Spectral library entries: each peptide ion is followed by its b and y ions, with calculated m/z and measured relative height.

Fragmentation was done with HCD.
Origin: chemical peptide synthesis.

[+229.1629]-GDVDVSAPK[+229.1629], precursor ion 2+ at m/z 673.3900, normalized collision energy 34
MZ 1059.5884 INT 2.0 <y8>
MZ 944.5614 INT 11.0 <y7>
MZ 873.4515 INT 33.0 <b7>
MZ 845.4930 INT 17.0 <y6>
MZ 802.4144 INT 25.0 <b6>
MZ 730.4661 INT 44.0 <y5>
MZ 715.3824 INT 23.0 <b5>
MZ 631.3976 INT 32.0 <y4>
MZ 616.3140 INT 91.0 <b4>
MZ 544.3656 INT 17.0 <y3>
MZ 501.2870 INT 13.0 <b3>
MZ 473.3285 INT 100.0 <y2>
MZ 402.2186 INT 48.0 <b2>
MZ 376.2757 INT 10.0 <y1>
MZ 316.2025 INT 3.0 <y4^2>
MZ 287.1917 INT 6.0 <b1>

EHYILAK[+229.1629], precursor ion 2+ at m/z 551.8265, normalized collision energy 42
MZ 836.5443 INT 18.0 <y5>
MZ 673.4810 INT 27.0 <y4>
MZ 560.3969 INT 56.0 <y3>
MZ 543.2562 INT 2.0 <b4>
MZ 447.3128 INT 55.0 <y2>
MZ 430.1721 INT 61.0 <b3>
MZ 376.2757 INT 40.0 <y1>
MZ 267.1088 INT 100.0 <b2>

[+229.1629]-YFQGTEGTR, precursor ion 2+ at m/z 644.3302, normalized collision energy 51
MZ 895.4268 INT 3.0 <y8>
MZ 826.4297 INT 4.0 <b5>
MZ 748.3584 INT 4.0 <y7>
MZ 725.3820 INT 18.0 <b4>
MZ 668.3605 INT 26.0 <b3>
MZ 620.2998 INT 7.0 <y6>
MZ 563.2784 INT 3.0 <y5>
MZ 540.3019 INT 54.0 <b2>
MZ 462.2307 INT 7.0 <y4>
MZ 393.2336 INT 100.0 <b1>
MZ 333.1881 INT 40.0 <y3>
MZ 276.1666 INT 8.0 <y2>
MZ 175.1190 INT 95.0 <y1>

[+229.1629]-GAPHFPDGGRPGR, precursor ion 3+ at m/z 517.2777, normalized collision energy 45
MZ 811.4169 INT 4.0 <y8>
MZ 599.3372 INT 6.0 <y6>
MZ 592.3405 INT 13.0 <b4>
MZ 479.7463 INT 1.0 <y9^2>
MZ 455.2816 INT 27.0 <b3>
MZ 406.2121 INT 5.0 <y8^2>
MZ 358.2288 INT 100.0 <b2>
MZ 329.1932 INT 18.0 <y3>
MZ 300.1722 INT 22.0 <y6^2>
MZ 296.6739 INT 8.0 <b4^2>
MZ 287.1917 INT 10.0 <b1>
MZ 232.1404 INT 1.0 <y2>
MZ 175.1190 INT 12.0 <y1>
MZ 165.1002 INT 1.0 <y3^2>
MZ 120.0811 INT 24.0 <F immonium>

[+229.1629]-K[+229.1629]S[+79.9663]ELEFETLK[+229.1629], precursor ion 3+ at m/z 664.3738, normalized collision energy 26
MZ 1237.6877 INT 10.0 <y8>
MZ 1108.6451 INT 12.0 <y7>
MZ 995.5611 INT 17.0 <y6>
MZ 866.5185 INT 42.0 <y5>
MZ 808.4229 INT 4.0 <b9^2>
MZ 751.8809 INT 4.0 <b8^2>
MZ 719.4501 INT 31.0 <y4>
MZ 701.3570 INT 35.0 <b7^2>
MZ 636.8357 INT 36.0 <b6^2>
MZ 590.4075 INT 53.0 <y3>
MZ 587.4281 INT 2.0 <b1>
MZ 563.3015 INT 100.0 <b5^2>
MZ 498.7802 INT 47.0 <b4^2>
MZ 498.2842 INT 5.0 <y6^2>
MZ 489.3598 INT 30.0 <y2>
MZ 442.2382 INT 50.0 <b3^2>
MZ 377.7169 INT 33.0 <b2^2>
MZ 376.2757 INT 57.0 <y1>
MZ 294.2177 INT 13.0 <b1^2>

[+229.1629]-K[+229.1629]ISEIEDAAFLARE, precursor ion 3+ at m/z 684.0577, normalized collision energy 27
MZ 1134.5790 INT 12.0 <y10>
MZ 1021.4949 INT 13.0 <y9>
MZ 892.4523 INT 14.0 <y8>
MZ 838.4872 INT 9.0 <b11^2>
MZ 781.9451 INT 26.0 <b10^2>
MZ 777.4254 INT 42.0 <y7>
MZ 708.4109 INT 47.0 <b9^2>
MZ 706.3882 INT 11.0 <y6>
MZ 672.8924 INT 28.0 <b8^2>
MZ 637.3738 INT 100.0 <b7^2>
MZ 579.8604 INT 35.0 <b6^2>
MZ 515.3391 INT 25.0 <b5^2>
MZ 488.2827 INT 7.0 <y4>
MZ 458.7970 INT 46.0 <b4^2>
MZ 394.2757 INT 11.0 <b3^2>
MZ 375.1987 INT 6.0 <y3>
MZ 350.7597 INT 17.0 <b2^2>
MZ 294.2177 INT 4.0 <b1^2>
MZ 148.0604 INT 7.0 <y1>

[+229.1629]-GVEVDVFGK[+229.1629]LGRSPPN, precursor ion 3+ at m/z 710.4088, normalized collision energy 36
MZ 1301.7527 INT 2.0 <y10>
MZ 1154.6843 INT 3.0 <y9>
MZ 1097.6628 INT 1.0 <y8>
MZ 1032.5563 INT 1.0 <b8>
MZ 975.5349 INT 4.0 <b7>
MZ 922.0174 INT 3.0 <y15^2>
MZ 902.0301 INT 4.0 <b13^2>
MZ 872.4832 INT 5.0 <y14^2>
MZ 858.5141 INT 5.0 <b12^2>
MZ 828.4664 INT 14.0 <b6>
MZ 807.9619 INT 8.0 <y13^2>
MZ 780.4635 INT 9.0 <b11^2>
MZ 758.4277 INT 5.0 <y12^2>
MZ 751.9528 INT 10.0 <b10^2>
MZ 740.4050 INT 7.0 <y7>
MZ 729.3980 INT 100.0 <b5>
MZ 700.9142 INT 85.0 <y11^2>
MZ 695.4108 INT 31.0 <b9^2>
MZ 651.3800 INT 8.0 <y10^2>
MZ 627.3209 INT 9.0 <y6>
MZ 614.3711 INT 12.0 <b4>
MZ 577.8458 INT 10.0 <y9^2>
MZ 570.2994 INT 2.0 <y5>
MZ 549.3351 INT 4.0 <y8^2>
MZ 515.3027 INT 31.0 <b3>
MZ 414.1983 INT 9.0 <y4>
MZ 386.2601 INT 18.0 <b2>
MZ 327.1663 INT 77.0 <y3>
MZ 287.1917 INT 14.0 <b1>
MZ 230.1135 INT 27.0 <y2>
MZ 133.0608 INT 2.0 <y1>